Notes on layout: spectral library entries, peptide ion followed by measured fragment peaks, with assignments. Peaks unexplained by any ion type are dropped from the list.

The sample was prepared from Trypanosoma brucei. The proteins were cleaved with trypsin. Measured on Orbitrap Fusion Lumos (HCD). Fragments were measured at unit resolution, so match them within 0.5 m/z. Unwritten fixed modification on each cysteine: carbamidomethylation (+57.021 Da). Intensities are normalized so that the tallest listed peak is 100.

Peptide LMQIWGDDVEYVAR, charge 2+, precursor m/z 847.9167
158.13 11 y1-NH3
159.08 36 imm. W
175.14 25 y1
217.21 36 a2
227.14 11 b2-H2O
228.14 17 y2-H2O or b2-NH3
245.14 30 b2
246.24 15 y2
345.16 24 a3 or y3
373.20 59 b3
374.22 15 b3 isotope
426.28 11 y7^2+
486.37 11 b4
508.35 21 y4
605.36 11 y10^2+
637.37 14 y5
736.49 29 y6
737.48 13 y6 isotope
851.52 25 y7
966.54 12 y8
1023.53 79 y9
1024.53 38 y9 isotope
1209.66 100 y10
1210.66 69 y10 isotope
1322.73 40 y11
1323.72 27 y11 isotope
Probability correct: 0.99

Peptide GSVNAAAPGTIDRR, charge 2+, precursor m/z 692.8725
175.19 74 y1
216.14 40 a3
226.17 31 b3-H2O
313.27 25 y2-H2O
331.26 100 y2
358.20 29 b4
407.90 42 y7^2+
411.25 19 b5-H2O
429.22 23 b5
443.28 16 y8^2+
482.27 18 b6-H2O
554.35 18 b7-NH3
571.47 39 y11^2+ or b7
660.46 16 y5
684.22 77 precursor-H2O^2+
797.52 69 y7-NH3
798.54 26 y7-NH3 isotope
814.52 45 y7
868.51 24 y8-NH3
885.49 21 y8
939.54 30 b11
Probability correct: 0.99

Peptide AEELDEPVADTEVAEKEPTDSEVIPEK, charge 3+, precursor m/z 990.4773
173.26 24 a2
201.29 59 b2
259.22 7 y2-NH3
330.26 44 b3
373.33 100 y3
374.26 17 y3 isotope
486.40 14 y4
558.27 9 b5
801.56 9 y7
1008.68 14 y18^2+
1044.33 10 y19^2+
1114.68 17 y10
1115.68 10 y10 isotope
1142.46 42 y21^2+
1206.90 9 y22^2+
1243.71 8 y11
1264.48 15 y23^2+
1371.83 7 y12
1398.73 9 b13
1482.81 9 y13-H2O
1483.77 8 y13-H2O isotope
1500.85 10 y13
1571.85 14 y14
1572.86 8 y14 isotope
Probability correct: 0.99

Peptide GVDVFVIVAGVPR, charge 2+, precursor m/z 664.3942
120.10 8 imm. F
129.09 28 a2
157.12 25 b2
175.11 8 y1
255.14 22 y2-NH3 or b3-NH3
272.20 100 y2 or b3
343.23 17 a4
371.23 29 b4 or y3
428.31 38 y4
429.28 9 y4 isotope
490.30 8 a5
499.35 34 y5
518.30 16 b5
519.26 4 b5 isotope
589.33 5 a6
598.44 51 y6
599.45 16 y6 isotope
617.37 7 b6
711.53 75 y7
712.50 27 y7 isotope
810.58 69 y8
811.58 29 y8 isotope
957.66 86 y9
958.63 45 y9 isotope
1171.76 13 y11
1172.76 8 y11 isotope
Probability correct: 0.99

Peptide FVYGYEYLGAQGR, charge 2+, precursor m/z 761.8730
136.07 100 imm. Y
175.18 41 y1
215.20 15 y2-NH3
219.18 82 a2
247.19 38 b2
343.24 15 y3-NH3
431.29 15 y4
488.29 53 y5
489.32 21 y5 isotope
601.43 34 y6
764.49 52 y7
765.43 22 y7 isotope
893.53 43 y8
894.53 23 y8 isotope
1056.59 22 y9
1113.66 51 y10
1114.63 35 y10 isotope
1276.68 69 y11
1277.66 46 y11 isotope
Probability correct: 0.99